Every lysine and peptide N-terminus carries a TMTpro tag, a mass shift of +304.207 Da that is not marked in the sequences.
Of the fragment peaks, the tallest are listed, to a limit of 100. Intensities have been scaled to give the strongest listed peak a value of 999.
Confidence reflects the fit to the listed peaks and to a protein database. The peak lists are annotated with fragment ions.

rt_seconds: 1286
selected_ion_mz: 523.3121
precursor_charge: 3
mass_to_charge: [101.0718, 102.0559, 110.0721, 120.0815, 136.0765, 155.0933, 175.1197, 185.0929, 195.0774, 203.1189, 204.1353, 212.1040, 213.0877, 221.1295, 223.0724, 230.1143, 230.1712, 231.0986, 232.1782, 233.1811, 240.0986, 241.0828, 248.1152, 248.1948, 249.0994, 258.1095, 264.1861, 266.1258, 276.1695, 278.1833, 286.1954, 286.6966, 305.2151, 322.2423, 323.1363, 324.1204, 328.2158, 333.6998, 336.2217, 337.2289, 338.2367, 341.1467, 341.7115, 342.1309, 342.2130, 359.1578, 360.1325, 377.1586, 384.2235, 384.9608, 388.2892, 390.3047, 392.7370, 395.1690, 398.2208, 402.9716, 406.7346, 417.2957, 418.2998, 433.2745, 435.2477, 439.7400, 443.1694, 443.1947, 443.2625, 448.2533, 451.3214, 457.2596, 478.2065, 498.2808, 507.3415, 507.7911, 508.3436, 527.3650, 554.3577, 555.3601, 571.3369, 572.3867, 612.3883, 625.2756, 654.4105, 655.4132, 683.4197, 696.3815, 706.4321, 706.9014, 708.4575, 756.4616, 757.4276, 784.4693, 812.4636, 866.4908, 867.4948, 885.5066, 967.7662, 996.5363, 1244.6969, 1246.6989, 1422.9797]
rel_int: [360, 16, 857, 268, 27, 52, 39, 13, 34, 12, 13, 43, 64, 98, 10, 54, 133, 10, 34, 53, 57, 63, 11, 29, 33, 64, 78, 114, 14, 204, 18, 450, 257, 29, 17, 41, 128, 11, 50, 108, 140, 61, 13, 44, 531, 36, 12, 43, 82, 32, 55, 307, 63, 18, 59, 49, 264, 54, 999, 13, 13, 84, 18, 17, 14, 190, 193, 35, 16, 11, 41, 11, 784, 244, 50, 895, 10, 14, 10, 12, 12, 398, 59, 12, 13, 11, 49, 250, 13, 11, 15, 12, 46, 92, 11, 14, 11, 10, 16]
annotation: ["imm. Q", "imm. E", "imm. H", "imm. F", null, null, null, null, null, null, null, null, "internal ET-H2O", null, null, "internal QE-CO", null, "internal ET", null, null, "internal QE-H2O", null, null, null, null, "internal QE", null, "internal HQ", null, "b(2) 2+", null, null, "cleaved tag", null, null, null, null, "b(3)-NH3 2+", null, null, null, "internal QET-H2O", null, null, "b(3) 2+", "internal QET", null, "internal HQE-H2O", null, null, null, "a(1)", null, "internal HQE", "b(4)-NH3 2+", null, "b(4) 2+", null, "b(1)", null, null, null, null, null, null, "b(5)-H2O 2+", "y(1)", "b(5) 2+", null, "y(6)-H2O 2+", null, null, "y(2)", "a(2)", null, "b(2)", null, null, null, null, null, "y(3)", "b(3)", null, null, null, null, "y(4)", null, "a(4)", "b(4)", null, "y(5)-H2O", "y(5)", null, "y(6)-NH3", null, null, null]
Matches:
- IHQETFGK, very high, 99%
Modifications: only the fixed ones; Formula: C59[13C]14H116N14[15N]4O19; Calculated mass: 1566.9015 Da; Matched intensity: 75%; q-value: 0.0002; Source protein: Splicing factor 3B subunit 3 (Sf3b3, Q921M3); Location: 102-109; Precursor neutral mass: 1566.914 Da; Order taken from the database: none

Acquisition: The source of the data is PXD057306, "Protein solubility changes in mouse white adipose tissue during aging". This one is from Mus musculus. The sample: run type: fraction series; material: white adipose tissue; fraction: basic pH reverse phase fraction 34. Protein cleavage by trypsin. MS2 spectra: HCD, acquired on Q Exactive HF.